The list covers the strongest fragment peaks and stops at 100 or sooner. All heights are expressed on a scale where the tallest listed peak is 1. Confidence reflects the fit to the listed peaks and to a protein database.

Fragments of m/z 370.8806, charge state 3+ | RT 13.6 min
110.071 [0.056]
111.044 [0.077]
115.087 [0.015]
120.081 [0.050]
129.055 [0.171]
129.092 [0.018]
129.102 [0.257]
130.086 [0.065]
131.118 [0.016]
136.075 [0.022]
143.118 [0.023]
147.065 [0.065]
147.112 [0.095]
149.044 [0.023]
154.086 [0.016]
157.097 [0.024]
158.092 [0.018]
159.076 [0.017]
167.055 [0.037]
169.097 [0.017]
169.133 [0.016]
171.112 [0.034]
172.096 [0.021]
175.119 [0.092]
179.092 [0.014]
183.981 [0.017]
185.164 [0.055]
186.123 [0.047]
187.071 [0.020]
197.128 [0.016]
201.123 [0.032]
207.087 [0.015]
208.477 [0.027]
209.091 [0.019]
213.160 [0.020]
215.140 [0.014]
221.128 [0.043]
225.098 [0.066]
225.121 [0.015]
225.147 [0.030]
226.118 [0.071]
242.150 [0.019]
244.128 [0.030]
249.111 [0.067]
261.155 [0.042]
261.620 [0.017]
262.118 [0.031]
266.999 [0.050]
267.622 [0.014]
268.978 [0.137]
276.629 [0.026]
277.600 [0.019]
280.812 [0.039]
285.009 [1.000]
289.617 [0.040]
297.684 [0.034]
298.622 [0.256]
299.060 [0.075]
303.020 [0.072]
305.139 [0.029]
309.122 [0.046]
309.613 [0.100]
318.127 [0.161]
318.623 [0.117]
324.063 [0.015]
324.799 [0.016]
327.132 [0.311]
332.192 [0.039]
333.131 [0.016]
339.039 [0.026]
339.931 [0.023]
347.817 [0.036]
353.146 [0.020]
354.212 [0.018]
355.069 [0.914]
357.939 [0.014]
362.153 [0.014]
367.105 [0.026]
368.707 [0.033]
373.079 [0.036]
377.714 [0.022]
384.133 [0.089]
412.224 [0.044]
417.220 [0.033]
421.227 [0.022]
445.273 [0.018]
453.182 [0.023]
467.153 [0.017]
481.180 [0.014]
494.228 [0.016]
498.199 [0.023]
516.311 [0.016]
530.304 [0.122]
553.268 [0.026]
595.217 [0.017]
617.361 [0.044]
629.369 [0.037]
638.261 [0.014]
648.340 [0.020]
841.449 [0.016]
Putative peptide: LGVSHTAIANK
How sure: good
Intensity explained: 14%
Bond coverage: 9 of 10
Observed mass: 1109.620 Da
Order not shown by the fragments: L1-G2
Assignments:
110.071 Imm-H
129.102 y1-18
130.086 y1-17
143.118 a2
147.112 y1
171.112 b2
244.128 y2-17
261.155 y2
332.192 y3
368.707 y7-18^2
377.714 y7^2
412.224 y8-18^2
421.227 y8^2
445.273 y4
516.311 y5
617.361 y6
648.340 b7-18
841.449 y8

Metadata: The peptides come from proteins digested with trypsin. The instrument was Q Exactive, and the fragmentation method was HCD.